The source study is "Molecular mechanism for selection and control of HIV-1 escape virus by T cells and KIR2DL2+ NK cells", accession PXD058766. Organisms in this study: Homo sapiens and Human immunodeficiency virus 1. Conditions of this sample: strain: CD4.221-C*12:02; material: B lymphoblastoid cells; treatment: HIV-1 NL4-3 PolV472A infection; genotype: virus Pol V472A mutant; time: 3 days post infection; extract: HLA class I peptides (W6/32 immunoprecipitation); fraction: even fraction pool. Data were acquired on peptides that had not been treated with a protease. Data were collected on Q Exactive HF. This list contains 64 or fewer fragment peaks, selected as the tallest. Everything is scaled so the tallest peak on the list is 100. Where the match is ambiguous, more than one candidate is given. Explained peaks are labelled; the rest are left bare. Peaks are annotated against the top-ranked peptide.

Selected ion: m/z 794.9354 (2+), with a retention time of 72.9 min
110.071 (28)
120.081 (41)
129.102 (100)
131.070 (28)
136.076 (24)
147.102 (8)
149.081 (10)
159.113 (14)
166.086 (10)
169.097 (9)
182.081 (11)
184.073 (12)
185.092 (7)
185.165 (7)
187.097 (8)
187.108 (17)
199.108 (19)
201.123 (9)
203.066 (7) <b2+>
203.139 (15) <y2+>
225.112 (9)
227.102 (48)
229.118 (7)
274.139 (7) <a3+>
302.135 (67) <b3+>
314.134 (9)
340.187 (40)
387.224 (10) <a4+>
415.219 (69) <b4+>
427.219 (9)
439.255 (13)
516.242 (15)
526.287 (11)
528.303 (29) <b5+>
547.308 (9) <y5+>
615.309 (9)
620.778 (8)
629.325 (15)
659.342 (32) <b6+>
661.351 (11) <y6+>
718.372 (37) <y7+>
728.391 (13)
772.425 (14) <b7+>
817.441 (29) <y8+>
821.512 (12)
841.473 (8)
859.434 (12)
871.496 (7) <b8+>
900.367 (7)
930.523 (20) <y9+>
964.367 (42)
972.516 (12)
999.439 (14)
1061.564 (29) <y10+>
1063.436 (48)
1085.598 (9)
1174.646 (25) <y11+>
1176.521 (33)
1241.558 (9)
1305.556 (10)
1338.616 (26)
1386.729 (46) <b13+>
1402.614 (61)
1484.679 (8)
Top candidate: SDVIIMLVGNKTDLA
How sure: confident, 99%
Modified residues: none
Formula: C69H121N17O23S
Intensity explained: 35%
Bond coverage: 10 of 14
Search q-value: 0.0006
Residues whose order the peaks leave open: S1-D2, K11-D13, L14-A15